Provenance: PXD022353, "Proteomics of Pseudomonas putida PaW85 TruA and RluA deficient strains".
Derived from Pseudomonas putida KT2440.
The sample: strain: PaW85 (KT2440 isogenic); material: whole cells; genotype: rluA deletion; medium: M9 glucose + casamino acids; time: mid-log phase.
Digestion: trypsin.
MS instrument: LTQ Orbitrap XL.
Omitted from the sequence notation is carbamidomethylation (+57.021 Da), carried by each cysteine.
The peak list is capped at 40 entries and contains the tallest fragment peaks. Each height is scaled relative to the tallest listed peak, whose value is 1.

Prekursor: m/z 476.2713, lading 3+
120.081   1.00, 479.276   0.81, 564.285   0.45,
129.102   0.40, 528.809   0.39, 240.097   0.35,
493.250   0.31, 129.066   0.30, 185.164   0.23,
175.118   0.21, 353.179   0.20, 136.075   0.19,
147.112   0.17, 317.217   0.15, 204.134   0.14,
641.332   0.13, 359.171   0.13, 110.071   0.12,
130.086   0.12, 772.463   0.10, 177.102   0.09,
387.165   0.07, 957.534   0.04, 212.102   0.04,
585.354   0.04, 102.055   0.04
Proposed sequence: EQLVGQALRDIGK
Confidence: firm, 99%
Modifications: none; Elemental formula: C61H107N19O20; Calculated mass: 1425.7940 Da; Mass error: -1.3 ppm; Matched intensity: 47%; Protein's organism: Pseudomonas putida; Residues the ladder does not order: E1-Q2, G5-Q6, A7-D10
Assignments:
mz,ion
102.055,a1
129.102,y1-H2O
130.086,y1-NH3
147.112,y1
204.134,y2
240.097,b2-H2O
317.217,y3
353.179,b3-H2O
479.276,y9(2+)
528.809,y10(2+)
585.354,y11(2+)
772.463,y7